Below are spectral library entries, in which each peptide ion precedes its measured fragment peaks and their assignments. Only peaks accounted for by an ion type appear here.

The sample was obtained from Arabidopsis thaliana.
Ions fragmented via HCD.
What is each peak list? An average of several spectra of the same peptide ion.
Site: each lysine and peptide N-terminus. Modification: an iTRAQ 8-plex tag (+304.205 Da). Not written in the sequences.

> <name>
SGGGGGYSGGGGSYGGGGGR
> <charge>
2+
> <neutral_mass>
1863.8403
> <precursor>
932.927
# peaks
136.0754: 100 = imm. Y
158.0924: 58 = y1-NH3
175.1190: 82 = y1
329.1567: 36 = y4-NH3
346.1815: 37 = y4
386.1784: 51 = y5-NH3
392.2413: 83 = b1
403.2034: 34 = y5
443.1975: 76 = y6-NH3
460.2252: 73 = y6
506.2857: 42 = b3
623.2891: 47 = y7
677.3501: 66 = b6
767.3350: 32 = y9
824.3682: 54 = y10
881.3759: 50 = y11
938.4052: 88 = y12
1025.4414: 81 = y13
Probability correct: 0.99

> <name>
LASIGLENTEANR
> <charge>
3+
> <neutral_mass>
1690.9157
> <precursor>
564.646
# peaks
102.0546: 15 = imm. E
143.1175: 36 = int. IG-CO
158.0922: 14 = y1-NH3
171.1123: 9 = int. IG
175.1186: 43 = y1
216.0974: 11 = int. NT
272.1351: 18 = y2-NH3
289.1616: 11 = y2
305.2098: 20 = whole tag
343.1724: 10 = y3-NH3
360.1984: 37 = y3
390.2987: 16 = a1
418.2934: 100 = b1
489.2398: 17 = y4
489.3302: 61 = b2
548.3678: 12 = a3
558.3518: 48 = b3-H2O
576.3625: 54 = b3
590.2895: 14 = y5
687.3072: 12 = y6-NH3
704.3312: 23 = y6
746.4688: 27 = b5
833.3754: 16 = y7
Probability correct: 0.99

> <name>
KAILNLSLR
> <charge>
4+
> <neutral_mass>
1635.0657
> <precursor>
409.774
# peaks
158.0930: 13 = y1-NH3
175.1184: 37 = y1
369.2556: 100 = b1++
375.2342: 24 = y3
404.7739: 59 = b2++
488.3214: 16 = y4
602.3588: 30 = y5
Probability correct: 0.99

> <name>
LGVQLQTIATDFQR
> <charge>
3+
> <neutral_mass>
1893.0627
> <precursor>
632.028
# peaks
101.0705: 27 = imm. Q
175.1180: 37 = y1
418.2933: 51 = b1
450.2450: 56 = y3
475.3134: 100 = b2
546.3869: 24 = a3
574.3817: 51 = b3
702.4400: 59 = b4
737.3558: 35 = y6
Probability correct: 0.99